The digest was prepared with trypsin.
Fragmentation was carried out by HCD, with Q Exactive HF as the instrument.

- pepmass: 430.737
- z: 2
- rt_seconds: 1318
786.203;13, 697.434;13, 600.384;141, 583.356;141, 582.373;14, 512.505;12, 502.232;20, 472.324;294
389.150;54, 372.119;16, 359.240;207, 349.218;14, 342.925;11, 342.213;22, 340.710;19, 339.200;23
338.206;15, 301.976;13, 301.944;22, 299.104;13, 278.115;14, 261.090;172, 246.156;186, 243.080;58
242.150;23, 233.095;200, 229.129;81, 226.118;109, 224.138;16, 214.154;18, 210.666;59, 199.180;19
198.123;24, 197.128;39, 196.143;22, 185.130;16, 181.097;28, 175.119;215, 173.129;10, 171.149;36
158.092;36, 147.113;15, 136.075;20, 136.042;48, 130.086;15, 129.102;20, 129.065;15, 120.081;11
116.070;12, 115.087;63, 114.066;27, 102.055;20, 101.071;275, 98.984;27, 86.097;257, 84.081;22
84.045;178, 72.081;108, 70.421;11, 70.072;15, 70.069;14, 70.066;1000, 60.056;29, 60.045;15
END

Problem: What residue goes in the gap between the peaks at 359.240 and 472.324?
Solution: The spacing of 113.084 matches leucine or isoleucine (L/I), whose residue mass is 113.084.

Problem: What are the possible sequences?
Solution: M[Dioxidation]PQLIAR - 0.90

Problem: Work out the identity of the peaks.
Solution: 175.119: y1; 246.156: y2; 359.240: y3; 472.324: y4; 600.384: y5; 697.434: y6; 349.218: y6++; 261.090: b2; 389.150: b3; 502.232: b4; 158.092: y1-NH3; 229.129: y2-NH3; 342.213: y3-NH3; 583.356: y5-NH3; 340.710: y6-NH3++; 243.080: b2-H2O; 372.119: b3-NH3; 136.042: a1; 233.095: a2; 185.130: internal IA; 198.123: internal PQ-CO; 214.154: internal QL-CO; 226.118: internal PQ; 242.150: internal QL; 339.200: internal PQL; 70.066: imm P; 84.045: imm Q-NH3; 86.097: imm L/I; 101.071: imm Q

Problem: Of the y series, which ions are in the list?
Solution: y1, y2, y3, y4, y5 and y6.

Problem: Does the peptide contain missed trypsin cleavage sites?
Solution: There are none.

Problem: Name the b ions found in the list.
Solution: b2, b3 and b4.